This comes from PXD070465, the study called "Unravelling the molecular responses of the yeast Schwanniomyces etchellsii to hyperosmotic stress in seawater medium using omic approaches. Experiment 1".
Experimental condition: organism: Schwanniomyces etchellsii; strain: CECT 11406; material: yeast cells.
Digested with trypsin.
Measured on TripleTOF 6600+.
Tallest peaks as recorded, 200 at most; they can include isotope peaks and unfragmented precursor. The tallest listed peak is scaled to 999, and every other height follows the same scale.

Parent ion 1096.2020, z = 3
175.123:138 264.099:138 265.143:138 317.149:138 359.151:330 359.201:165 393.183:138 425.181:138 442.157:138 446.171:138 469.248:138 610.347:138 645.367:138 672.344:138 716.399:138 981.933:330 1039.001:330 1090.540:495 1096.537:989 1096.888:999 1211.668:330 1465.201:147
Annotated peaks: 1090.54 [p-NH3+++], 359.15 [b3], 981.93 [b16++], 1211.67 [y11], 359.20 [y3], 442.16 [internal DDPN]
Ranked matches:
* KDDPNYIQEFSNYPNHIGLGLFDIHSPR (confidence 0.60)
* another sequence or form (confidence 0.40)
Observed mass: 3285.584 Da